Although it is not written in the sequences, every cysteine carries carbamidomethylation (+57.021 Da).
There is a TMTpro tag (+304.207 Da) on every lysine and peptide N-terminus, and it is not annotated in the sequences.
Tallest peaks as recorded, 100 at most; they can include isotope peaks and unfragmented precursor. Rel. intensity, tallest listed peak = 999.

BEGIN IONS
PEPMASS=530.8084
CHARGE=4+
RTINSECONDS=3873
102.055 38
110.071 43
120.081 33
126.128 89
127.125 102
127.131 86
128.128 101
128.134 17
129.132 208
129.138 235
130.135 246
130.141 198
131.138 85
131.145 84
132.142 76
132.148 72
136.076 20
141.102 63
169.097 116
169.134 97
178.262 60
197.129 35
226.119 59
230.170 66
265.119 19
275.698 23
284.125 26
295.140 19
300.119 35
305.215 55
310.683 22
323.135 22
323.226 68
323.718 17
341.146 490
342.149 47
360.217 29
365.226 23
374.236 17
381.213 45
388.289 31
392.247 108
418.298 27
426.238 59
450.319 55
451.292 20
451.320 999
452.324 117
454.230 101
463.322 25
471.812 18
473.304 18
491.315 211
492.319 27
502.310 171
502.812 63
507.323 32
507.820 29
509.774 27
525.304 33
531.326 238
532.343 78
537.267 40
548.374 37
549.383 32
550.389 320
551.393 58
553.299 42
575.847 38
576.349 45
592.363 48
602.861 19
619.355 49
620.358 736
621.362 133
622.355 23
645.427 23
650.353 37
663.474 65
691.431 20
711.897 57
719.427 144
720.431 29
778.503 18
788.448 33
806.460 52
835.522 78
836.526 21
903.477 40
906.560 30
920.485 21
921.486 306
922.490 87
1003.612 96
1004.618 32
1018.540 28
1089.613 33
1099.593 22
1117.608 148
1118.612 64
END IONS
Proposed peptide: SVEVSDPVPAGDLVK
Confidence: 99%
PTMs: only the fixed ones; Elemental formula: C82[13C]14H160N18[15N]4O30; Theoretical neutral mass: 2119.2022 Da; Bonds covered: 14 of 14; From protein: Protein-glutamine gamma-glutamyltransferase 2 (Tgm2, P21981); Location: 634-648; Residues the ladder does not order: none
Explained peaks: 451.320 (y(1)), 550.389 (y(2)), 275.698 (y(2)++), 663.474 (y(3)), 778.503 (y(4)), 835.522 (y(5)), 906.560 (y(6)), 1003.612 (y(7)), 502.310 (y(7)++), 392.247 (b(1)), 491.315 (b(2)), 620.358 (b(3)), 719.427 (b(4)), 806.460 (b(5)), 921.486 (b(6)), 1018.540 (b(7)), 1117.608 (b(8)), 473.304 (b(2)-H2O), 788.448 (b(5)-H2O), 903.477 (b(6)-H2O), 1099.593 (b(8)-H2O), 463.322 (a(2)), 592.363 (a(3)), 691.431 (a(4)), 1089.613 (a(8)), 141.102 (int(PA-CO)), 169.097 (int(PA)), 169.134 (int(PV-CO)), 197.129 (int(PV)), 226.119 (int(PAG)), 300.119 (int(SDP)), 341.146 (int(PAGD)), 454.230 (int(PAGDL)), 537.267 (int(PVPAGD)), 553.299 (int(PAGDLV)), 102.055 (imm E), 305.215 (tag ion), 126.128 (reporter), 127.125 (reporter), 127.131 (reporter), 128.128 (reporter), 128.134 (reporter), 129.132 (reporter), 129.138 (reporter), 130.135 (reporter), 130.141 (reporter), 131.138 (reporter), 131.145 (reporter), 132.142 (reporter), 132.148 (reporter), 342.149 (int(PAGD) M+1), 452.324 (y(1) M+1), 492.319 (b(2) M+1), 502.812 (y(7)++ M+1), 551.393 (y(2) M+1), 621.362 (b(3) M+1), 720.431 (b(4) M+1), 836.526 (y(5) M+1), 922.490 (b(6) M+1), 1004.618 (y(7) M+1), 1118.612 (b(8) M+1)

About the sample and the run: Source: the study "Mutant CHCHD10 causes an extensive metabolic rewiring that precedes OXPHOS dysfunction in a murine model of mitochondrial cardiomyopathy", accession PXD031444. The sample derives from Mus musculus. For digestion, trypsin was used. Tandem mass spectra were obtained on Orbitrap Fusion Lumos by means of HCD fragmentation.